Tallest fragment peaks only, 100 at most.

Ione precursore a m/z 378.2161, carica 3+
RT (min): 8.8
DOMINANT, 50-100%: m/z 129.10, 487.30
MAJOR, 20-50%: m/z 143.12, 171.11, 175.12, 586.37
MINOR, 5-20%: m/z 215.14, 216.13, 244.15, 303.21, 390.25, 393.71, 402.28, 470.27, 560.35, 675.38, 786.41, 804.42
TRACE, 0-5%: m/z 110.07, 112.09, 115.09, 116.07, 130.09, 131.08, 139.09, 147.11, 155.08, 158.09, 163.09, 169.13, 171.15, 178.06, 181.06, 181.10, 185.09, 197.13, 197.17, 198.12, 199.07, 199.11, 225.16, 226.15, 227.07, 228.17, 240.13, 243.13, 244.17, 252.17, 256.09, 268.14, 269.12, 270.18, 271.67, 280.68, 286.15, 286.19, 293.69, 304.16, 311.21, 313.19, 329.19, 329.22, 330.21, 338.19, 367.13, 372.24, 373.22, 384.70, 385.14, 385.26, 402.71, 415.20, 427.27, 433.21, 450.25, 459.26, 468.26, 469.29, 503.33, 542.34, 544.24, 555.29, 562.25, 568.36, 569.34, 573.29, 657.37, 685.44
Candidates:
* SKIEDGTVKR | 0.99
Theoretical neutral mass: 1131.6248 Da; Matched intensity: 29%; Bond coverage: 8 of 9; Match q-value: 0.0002; Stretches of unproven order: S1-K2
What each peak is: y1 at 175.12; y2 at 303.21; y3 at 402.28; y4 at 503.33; y4^2 at 252.17; y5 at 560.35; y5^2 at 280.68; y6 at 675.38; y6^2 at 338.19; y7 at 804.42; y7^2 at 402.71; y8^2 at 459.26; b2 at 216.13; b3 at 329.22; b5 at 573.29; y1-17 at 158.09; y2-17 at 286.19; y3-17 at 385.26; y5-18 at 542.34; y5-18^2 at 271.67; y6-18 at 657.37; y6-18^2 at 329.19; y7-18 at 786.41; y7-18^2 at 393.71; y8-18^2 at 450.25; b2-18 at 198.12; b2-17 at 199.11; b3-18 at 311.21; immonium R-17 at 112.09

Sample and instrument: Species sampled: Mus musculus. Recorded for this sample: strain: C57BL/6J; material: isolated lung alveolar type 2 cells; genotype: Sftpc I73T knock-in (I73T/CreERT). Proteins were subjected to digestion with trypsin. Instrument: Q Exactive HF, HCD.